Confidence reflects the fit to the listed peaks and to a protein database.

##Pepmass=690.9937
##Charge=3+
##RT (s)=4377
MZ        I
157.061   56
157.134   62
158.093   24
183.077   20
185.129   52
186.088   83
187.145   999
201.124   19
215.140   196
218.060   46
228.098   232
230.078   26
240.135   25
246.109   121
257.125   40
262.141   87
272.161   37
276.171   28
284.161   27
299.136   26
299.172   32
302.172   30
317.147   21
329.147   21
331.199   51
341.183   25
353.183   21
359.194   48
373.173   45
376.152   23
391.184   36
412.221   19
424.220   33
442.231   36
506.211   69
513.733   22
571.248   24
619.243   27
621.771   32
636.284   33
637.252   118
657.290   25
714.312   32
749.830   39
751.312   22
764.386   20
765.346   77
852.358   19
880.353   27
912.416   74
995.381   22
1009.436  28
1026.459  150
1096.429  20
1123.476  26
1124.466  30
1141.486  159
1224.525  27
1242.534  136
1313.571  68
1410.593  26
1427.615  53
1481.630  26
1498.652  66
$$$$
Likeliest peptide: TLSSAIANATN[Deamidated]NFKMDEDK, confident
Modified residues: deamidation on N11; Elemental formula: C86H139N23O34S; Monoisotopic mass: 2069.9576 Da; Error: +0.8 ppm; Share of listed intensity explained: 87%; Bonds covered: 14 of 18; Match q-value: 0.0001; Protein match: Large ribosomal subunit protein uL22 (rplV, Q8RIG0); Protein positions: 50-68; Organism: Fusobacterium nucleatum; Residues whose order the peaks leave open: T1-L2, S4-I6, D18-K19
Assigned peaks: y2 (262.141), y3 (391.184), y4 (506.211), y5 (637.252), y6 (765.346), y7 (912.416), y8 (1026.459), y8^2+ (513.733), y9 (1141.486), y9^2+ (571.248), y10 (1242.534), y10^2+ (621.771), y11 (1313.571), y11^2+ (657.290), y12 (1427.615), y12^2+ (714.312), y13 (1498.652), y13^2+ (749.830), b2 (215.140), b3 (302.172), y3-18 (373.173), y5-18 (619.243), y8-17 (1009.436), y9-18 (1123.476), y9-17 (1124.466), y10-18 (1224.525), y12-17 (1410.593), y13-17 (1481.630), b3-18 (284.161), b5-18 (442.231), a2 (187.145), int(AI-28) (157.134), int(AN-28) (158.093), int(AI) (185.129), int(AN) (186.088), int(LS) (201.124), int(SSA-18) (228.098), int(N[Deamidated]N) (230.078), int(SSA) (246.109), int(ANA) (257.125), int(SAI) (272.161), int(FK) (276.171), int(IAN) (299.172), int(LSSA) (359.194)

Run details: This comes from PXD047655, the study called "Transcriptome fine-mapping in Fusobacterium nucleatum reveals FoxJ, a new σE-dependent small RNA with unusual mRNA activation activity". Taxonomy: Fusobacterium nucleatum subsp. nucleatum ATCC 23726. Recorded for this sample: strain: ATCC 23726; material: cells; genome: NZ_CP028109.1. The proteins were cleaved with trypsin. Instrument and fragmentation method: Orbitrap Fusion, HCD.